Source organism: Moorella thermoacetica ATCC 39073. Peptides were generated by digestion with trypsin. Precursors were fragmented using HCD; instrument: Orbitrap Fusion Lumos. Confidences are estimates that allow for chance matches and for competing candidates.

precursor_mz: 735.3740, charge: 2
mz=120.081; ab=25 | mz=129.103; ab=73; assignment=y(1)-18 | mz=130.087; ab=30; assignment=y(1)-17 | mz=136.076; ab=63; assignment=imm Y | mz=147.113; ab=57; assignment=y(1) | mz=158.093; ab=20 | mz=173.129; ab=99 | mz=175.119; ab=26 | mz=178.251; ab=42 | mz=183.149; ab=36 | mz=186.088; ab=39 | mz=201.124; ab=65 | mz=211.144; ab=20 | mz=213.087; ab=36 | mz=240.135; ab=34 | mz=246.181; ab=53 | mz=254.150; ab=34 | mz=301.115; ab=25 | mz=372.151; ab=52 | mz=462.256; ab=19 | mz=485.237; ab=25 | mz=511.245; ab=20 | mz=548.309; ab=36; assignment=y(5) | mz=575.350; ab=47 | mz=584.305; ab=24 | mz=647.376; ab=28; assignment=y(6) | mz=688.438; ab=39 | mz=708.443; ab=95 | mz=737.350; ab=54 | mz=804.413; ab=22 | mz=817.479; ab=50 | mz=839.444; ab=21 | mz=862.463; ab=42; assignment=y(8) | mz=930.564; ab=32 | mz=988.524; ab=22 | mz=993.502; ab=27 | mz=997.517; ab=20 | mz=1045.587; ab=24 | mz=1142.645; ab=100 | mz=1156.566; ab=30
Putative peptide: SPIYM(+15.99)SQVTAQTK (65%) / SP(+15.99)IYMSQVTAQTK (5%) / none of these (30%)
Same sequence; the site is what is uncertain.
Observed mass: 1468.733 Da